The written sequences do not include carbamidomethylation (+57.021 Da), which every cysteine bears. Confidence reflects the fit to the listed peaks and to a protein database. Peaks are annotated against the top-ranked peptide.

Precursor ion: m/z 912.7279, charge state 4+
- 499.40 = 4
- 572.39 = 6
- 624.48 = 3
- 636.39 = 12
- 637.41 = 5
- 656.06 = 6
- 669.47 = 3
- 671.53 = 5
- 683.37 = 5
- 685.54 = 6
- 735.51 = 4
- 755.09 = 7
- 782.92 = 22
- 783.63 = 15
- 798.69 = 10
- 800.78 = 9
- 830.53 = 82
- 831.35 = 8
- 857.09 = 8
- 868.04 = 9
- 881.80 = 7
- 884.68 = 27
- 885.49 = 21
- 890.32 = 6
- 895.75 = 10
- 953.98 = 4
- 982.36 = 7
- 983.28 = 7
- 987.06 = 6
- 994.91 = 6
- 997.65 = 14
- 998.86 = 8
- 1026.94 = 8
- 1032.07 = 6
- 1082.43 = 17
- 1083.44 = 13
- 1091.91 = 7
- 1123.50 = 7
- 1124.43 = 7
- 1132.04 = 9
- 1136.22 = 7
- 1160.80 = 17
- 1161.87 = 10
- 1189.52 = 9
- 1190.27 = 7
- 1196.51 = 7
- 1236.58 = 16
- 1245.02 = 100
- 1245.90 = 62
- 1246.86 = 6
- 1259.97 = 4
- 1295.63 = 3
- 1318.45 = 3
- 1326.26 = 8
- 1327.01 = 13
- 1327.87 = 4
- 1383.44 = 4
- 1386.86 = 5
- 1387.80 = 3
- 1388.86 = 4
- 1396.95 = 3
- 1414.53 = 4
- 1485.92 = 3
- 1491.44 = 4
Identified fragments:
b9^2	499.40
y5	572.39
y11^2	636.39
b6	669.47
y6	685.54
y22^3	830.53
b8	884.68
y17^2	982.36
b9	997.65
y19^2 or b19^2	1082.43
b20^2 or y20^2	1132.04
b10	1160.80
b10 isotope	1161.87
b21^2	1189.52
y21^2	1196.51
y22^2	1245.02
y23^2	1326.26
Proposed peptide: KVVNEVSQLYPEVTVNHLLVDACSMHLITNPK
How sure: 90%
Mods: only the fixed ones
Bond coverage: 9 of 31
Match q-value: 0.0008
Organism: Staphylococcus aureus
Observed mass: 3646.882 Da
Order taken from the database: K1-V6, S7-Q8, E12-V15, N16-D21, A22-H26, I28-K32

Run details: organism=Staphylococcus aureus subsp. aureus str. Newman. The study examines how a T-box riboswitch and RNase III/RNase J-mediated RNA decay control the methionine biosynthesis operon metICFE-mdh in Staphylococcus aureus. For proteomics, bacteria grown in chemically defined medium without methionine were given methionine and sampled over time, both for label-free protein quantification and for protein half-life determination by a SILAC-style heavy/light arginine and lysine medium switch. Cleaved with trypsin. Fragment m/z values are accurate only to about 0.5.